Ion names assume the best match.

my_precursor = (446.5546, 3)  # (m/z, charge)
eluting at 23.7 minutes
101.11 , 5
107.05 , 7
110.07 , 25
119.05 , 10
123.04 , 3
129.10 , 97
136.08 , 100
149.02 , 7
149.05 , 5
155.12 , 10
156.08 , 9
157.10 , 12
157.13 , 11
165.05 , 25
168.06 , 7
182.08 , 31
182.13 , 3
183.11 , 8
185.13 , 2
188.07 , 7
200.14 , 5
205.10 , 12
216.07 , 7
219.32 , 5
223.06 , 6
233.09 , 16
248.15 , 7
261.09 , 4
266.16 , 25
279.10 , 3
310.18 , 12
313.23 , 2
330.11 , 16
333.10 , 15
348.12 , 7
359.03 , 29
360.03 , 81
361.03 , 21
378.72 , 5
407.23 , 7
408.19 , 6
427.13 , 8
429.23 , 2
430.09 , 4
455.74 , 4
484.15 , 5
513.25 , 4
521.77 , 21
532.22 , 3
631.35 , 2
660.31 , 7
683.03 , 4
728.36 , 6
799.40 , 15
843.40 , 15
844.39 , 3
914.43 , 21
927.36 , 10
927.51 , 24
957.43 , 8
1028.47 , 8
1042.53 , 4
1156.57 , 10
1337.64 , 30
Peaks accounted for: 136.08 [immonium Y] | 182.08 [y1] | 1337.64 [prec] | 927.51 [b9] | 521.77 [b10(2+)] | 1156.57 [b11] | 183.11 [b2-NH3] | 407.23 [b8(2+)] | 101.11 [a1] | 378.72 [b7(2+)] | 200.14 [b2] | 513.25 [b10-NH3(2+)] | 455.74 [b9-NH3(2+)] | 1042.53 [b10] | 182.13 [b2-H2O] | 279.10 [y2-NH3] | 313.23 [b3]
ID: KAIERGTGNDNY (firm)
PTMs: none | Theoretical neutral mass: 1336.6371 Da | Share of listed intensity explained: 30% | Bond coverage: 7 of 11 | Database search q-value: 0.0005 | Source protein: NEDD8 ultimate buster 1 (NUB1, Q9Y5A7) | Protein positions: 66-77 | Protein's organism: Homo sapiens | Neutral mass: 1336.642 Da | Stretches of unproven order: K1-A2, E4-T7

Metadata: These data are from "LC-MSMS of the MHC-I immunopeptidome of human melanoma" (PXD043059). Sampled organism(s): Homo sapiens. Conditions of this sample: extract: MHC class I immunoprecipitated peptides. There was no protease digestion in this experiment. Measured on orbitrap.